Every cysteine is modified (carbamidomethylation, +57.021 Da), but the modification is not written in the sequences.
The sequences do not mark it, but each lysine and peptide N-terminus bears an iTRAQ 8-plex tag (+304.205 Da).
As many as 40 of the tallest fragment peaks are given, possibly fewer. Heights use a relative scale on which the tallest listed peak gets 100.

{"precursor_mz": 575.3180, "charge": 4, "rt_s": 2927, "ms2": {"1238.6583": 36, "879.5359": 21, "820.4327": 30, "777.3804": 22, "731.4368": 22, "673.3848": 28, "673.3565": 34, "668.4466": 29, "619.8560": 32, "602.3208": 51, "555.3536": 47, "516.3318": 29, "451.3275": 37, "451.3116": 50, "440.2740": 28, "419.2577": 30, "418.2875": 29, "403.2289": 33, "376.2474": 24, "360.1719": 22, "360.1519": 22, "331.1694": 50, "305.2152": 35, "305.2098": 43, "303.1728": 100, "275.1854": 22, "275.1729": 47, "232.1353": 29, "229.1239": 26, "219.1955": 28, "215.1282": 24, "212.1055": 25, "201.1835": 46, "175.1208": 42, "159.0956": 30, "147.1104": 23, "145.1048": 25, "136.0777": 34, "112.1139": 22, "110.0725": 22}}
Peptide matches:
1. IHLPNPFDLTDSQILDR [0.90]
Chemical formula: C96[13C]7H164N27[15N]O31 | Intensity explained: 22% | Bond coverage: 6 of 16 | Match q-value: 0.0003 | Observed mass: 2297.243 Da
Ions assigned: 110.0725 is H immonium, 175.1208 is y1, 305.2152 is whole tag, 403.2289 is y3, 440.2740 is b5 2+, 555.3536 is b2, 619.8560 is b8 2+, 668.4466 is b3, 879.5359 is b5

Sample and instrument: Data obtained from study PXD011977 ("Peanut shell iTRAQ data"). Sample organism: Arachis hypogaea. Conditions of this sample: run type: fraction series; material: shell; extract: high-pH reversed-phase peptide fraction; itraq channels: mixed treatment conditions. Protease used: trypsin. Mass spectrometer: TripleTOF 5600.